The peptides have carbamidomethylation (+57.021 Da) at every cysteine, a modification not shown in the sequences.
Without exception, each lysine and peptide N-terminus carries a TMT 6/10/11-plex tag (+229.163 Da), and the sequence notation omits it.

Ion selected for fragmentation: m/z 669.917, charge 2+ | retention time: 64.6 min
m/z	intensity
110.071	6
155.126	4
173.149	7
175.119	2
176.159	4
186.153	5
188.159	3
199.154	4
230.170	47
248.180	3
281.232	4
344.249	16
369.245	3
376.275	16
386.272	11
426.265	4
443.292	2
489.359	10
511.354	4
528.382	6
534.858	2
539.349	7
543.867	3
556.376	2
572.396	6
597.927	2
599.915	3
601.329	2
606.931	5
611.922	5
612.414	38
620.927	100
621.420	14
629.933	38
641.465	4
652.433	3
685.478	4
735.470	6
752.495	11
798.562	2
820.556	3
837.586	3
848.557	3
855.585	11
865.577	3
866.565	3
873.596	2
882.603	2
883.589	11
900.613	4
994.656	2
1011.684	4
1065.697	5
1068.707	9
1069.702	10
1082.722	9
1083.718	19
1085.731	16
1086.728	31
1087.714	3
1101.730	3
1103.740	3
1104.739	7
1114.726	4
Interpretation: RGILT[Phospho]LK, very strong
Molecular formula: C52[13C]8H110N13[15N]2O16P; Intensity explained: 42%; Backbone bonds with an ion: 5 of 6; Precursor neutral mass: 1337.819 Da
Marked peaks: 376.275 y1 +K, 489.359 y2 +L, 386.272 b1 +R, 443.292 b2 +G, 556.376 b3 +I, 572.396 y3-H3PO4, 685.478 y4-H3PO4, 798.562 y5-H3PO4, 855.585 y6-H3PO4, 426.265 b2-NH3, 539.349 b3-NH3, 652.433 b4-NH3, 752.495 b5-H3PO4, 865.577 b6-H3PO4, 528.382 a3, 620.927 precursor-H3PO4 2+, 230.170 cleaved tag

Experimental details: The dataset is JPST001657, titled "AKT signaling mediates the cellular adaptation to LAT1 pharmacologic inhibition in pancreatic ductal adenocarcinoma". The origin of the sample is Homo sapiens. Proteolytic enzyme: trypsin. Acquisition was done on Q Exactive.